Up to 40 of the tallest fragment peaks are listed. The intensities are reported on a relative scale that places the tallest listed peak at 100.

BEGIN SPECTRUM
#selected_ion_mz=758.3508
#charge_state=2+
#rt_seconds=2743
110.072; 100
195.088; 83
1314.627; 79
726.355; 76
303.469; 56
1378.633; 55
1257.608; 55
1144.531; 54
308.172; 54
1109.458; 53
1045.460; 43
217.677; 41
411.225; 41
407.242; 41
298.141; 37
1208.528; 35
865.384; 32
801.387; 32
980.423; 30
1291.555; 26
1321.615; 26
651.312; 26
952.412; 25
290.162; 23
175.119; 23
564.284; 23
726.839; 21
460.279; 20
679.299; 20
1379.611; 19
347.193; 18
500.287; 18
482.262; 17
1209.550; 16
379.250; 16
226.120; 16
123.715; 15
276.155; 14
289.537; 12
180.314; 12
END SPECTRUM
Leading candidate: HGLVEDWDLM[+15.9949]ER (prob. 0.99)
Elemental formula: C65H98N18O22S; Calculated mass: 1514.6824 Da; Matched intensity: 70%; Bonds covered: 8 of 11; Taxon: Drosophila melanogaster; Precursor neutral mass: 1514.687 Da
Fragment annotation:
110.072	imm(H)
175.119	y1
195.088	b2
290.162	b3-H2O
308.172	b3
407.242	b4
500.287	y4-CH4SO
564.284	y4
651.312	b6
726.355	precursor-CH4SO++
801.387	y6-CH4SO
865.384	y6
952.412	b8
980.423	y7
1045.460	y8-CH4SO
1109.458	y8
1144.531	y9-CH4SO
1208.528	y9
1257.608	y10-CH4SO
1314.627	y11-CH4SO
1321.615	y10
1378.633	y11

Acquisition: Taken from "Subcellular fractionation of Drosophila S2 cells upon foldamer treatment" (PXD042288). Sample source (organism): Drosophila melanogaster. The sample: material: cultured cells; medium: Schneider's Drosophila medium; time: 48 h. Peptides were produced with trypsin as the protease. Acquired on Q Exactive HF with HCD.